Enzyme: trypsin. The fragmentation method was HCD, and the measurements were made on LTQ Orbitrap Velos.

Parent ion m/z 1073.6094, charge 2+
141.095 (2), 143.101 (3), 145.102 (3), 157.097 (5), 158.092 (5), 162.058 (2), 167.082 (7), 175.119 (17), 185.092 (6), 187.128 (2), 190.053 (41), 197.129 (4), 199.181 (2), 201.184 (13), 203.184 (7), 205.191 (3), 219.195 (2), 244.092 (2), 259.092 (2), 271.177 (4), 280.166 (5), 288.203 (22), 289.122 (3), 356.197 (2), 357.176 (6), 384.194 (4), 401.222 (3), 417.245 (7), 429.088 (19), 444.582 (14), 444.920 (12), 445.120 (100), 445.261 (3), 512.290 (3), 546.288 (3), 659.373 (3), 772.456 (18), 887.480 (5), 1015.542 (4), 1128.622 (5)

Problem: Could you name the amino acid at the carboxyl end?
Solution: It is arginine (R).

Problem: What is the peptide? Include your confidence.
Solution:
1. (+42.01)-M(+15.99)VPSLK(+304.21)LQDLIEEIR: 99%

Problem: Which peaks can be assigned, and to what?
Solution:
158.092,y1-17
162.058,a1
175.119,y1
190.053,b1
271.177,y2-17
288.203,y2
289.122,b2
357.176,int. LQD
417.245,y3
546.288,y4
659.373,y5
772.456,y6
887.480,y7
1015.542,y8
1128.622,y9

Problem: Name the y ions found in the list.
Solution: y1, y2, y3, y4, y5, y6, y7, y8 and y9.